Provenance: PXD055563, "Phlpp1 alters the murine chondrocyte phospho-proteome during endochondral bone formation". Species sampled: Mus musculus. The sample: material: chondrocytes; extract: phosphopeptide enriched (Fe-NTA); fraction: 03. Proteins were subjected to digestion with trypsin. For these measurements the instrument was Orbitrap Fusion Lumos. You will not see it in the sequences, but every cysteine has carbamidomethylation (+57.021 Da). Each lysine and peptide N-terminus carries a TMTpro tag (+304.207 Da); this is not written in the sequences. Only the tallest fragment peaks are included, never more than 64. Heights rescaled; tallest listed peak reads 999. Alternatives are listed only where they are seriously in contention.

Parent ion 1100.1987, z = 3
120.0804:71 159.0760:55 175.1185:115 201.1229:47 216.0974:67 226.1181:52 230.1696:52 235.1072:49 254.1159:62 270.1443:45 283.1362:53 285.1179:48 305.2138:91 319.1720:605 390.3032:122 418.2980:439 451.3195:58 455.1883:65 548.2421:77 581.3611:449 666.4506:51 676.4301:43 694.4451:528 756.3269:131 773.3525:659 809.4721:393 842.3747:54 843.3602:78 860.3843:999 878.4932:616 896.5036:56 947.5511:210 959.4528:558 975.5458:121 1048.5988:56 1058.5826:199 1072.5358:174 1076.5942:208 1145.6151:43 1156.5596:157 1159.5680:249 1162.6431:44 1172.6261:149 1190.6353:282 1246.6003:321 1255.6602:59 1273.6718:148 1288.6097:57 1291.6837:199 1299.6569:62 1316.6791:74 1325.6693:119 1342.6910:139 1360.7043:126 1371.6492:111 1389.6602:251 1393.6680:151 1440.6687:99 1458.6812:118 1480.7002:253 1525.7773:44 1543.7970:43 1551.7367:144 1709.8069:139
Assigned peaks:
* 175.1185 = y1
* 319.1720 = y3
* 548.2421 = y6
* 773.3525 = y8
* 860.3843 = y9
* 959.4528 = y10
* 1072.5358 = y11
* 1159.5680 = y12
* 1246.6003 = y13
* 1393.6680 = y14
* 1480.7002 = y15
* 1551.7367 = y16
* 1709.8069 = y18
* 418.2980 = b1
* 581.3611 = b2
* 694.4451 = b3
* 809.4721 = b4
* 1288.6097 = b8
* 1389.6602 = b9
* 756.3269 = y8-NH3
* 842.3747 = y9-H2O
* 843.3602 = y9-NH3
* 676.4301 = b3-H2O
* 878.4932 = b5-H3PO4
* 975.5458 = b6-H3PO4
* 1076.5942 = b7-H3PO4
* 1156.5596 = b7-H2O
* 1190.6353 = b8-H3PO4
* 1291.6837 = b9-H3PO4
* 1371.6492 = b9-H2O
* 1458.6812 = b10-H2O
* 390.3032 = a1
* 666.4506 = a3
* 159.0760 = internal-SA
* 201.1229 = internal-SI
* 216.0974 = internal-TN
* 226.1181 = internal-PQ
* 235.1072 = internal-SF
* 455.1883 = internal-PQGGD
* 120.0804 = Imm-F
* 305.2138 = intact tag
Match: IYIDS(ph)PTNTSISAASFSSLVSPQGGDGSR, probability 0.85; or IYIDSPT(ph)NTSISAASFSSLVSPQGGDGSR, probability 0.15
Mods: phosphorylation on S5
Monoisotopic mass: 3297.5727 Da
Source protein: Sphingomyelin phosphodiesterase 3 (Smpd3, Q9JJY3)
Residues: 169-197
Protein's organism: Mus musculus
Measured neutral mass: 3297.574 Da